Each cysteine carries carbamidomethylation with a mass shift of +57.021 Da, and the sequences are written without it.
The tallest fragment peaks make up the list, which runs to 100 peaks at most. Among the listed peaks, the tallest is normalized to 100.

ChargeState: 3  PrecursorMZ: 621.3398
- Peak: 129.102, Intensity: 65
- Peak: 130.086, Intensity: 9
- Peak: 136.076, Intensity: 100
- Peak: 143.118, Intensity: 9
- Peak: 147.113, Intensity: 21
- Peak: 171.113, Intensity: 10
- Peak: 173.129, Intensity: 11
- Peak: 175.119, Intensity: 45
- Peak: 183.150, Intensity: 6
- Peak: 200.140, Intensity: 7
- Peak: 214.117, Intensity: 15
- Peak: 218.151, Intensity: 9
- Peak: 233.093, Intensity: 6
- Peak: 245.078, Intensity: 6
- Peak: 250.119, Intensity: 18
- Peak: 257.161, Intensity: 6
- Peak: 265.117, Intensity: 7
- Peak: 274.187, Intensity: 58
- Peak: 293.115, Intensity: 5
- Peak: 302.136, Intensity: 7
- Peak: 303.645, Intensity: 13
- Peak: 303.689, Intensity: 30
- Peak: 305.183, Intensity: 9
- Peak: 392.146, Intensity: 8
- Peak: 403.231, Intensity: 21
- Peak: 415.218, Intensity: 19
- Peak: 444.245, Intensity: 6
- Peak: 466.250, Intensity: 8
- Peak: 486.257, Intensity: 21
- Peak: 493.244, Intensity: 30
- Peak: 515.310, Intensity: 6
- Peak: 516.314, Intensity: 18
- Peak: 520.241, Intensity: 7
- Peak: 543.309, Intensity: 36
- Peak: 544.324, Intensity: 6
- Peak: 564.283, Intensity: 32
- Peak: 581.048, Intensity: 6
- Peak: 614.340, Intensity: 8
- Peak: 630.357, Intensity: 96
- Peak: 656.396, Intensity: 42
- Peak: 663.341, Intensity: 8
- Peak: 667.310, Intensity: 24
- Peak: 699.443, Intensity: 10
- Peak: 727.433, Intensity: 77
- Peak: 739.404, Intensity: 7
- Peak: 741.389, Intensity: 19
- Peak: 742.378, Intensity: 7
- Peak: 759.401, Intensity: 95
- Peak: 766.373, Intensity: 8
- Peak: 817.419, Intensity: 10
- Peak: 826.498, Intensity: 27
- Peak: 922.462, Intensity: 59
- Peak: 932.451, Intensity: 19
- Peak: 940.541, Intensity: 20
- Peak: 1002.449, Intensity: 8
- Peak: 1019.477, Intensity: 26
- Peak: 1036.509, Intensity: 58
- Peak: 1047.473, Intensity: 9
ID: KISDVLAVNYENLEVR
Reliability: 99%
Alternatives: -
Modifications: none; Chemical formula: C82H136N22O27; Explained intensity: 68%; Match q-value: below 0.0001; Protein: Replicative DNA helicase (dnaB, A0AAX1K1S2); Taxon: Streptococcus mutans; Order not shown by the fragments: K1-D4
Peak identities: y1 +R 175.12, y2 +V 274.19, y3 +E 403.23, y4 +L 516.31, y5 +N 630.36, y6 +E 759.40, y7 +Y 922.46, y8 +N 1036.51, b4 444.25, b5 +V 543.31, b6 +L 656.40, b7 +A 727.43, b8 +V 826.50, b9 +N 940.54, y2-17 257.16, y6-18 741.39, y6-17 742.38, y8-17 1019.48, a7 699.44, int(AV-28) 143.12, int(AV) 171.11, int(VN) 214.12, int(YE-28) 265.12, int(YE) 293.12, int(SDV) 302.14, int(ISDV) 415.22, int(YENL) 520.24, immonium Y 136.08

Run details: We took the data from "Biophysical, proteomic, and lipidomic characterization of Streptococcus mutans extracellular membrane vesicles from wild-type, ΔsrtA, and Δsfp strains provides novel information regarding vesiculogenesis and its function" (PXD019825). Derived from Streptococcus mutans serotype C. Conditions of this sample: material: cytoplasmic membrane; medium: Terleckyj defined medium; genotype: wild type. Protein cleavage by trypsin. The experiment used Q Exactive HF as its mass spectrometer.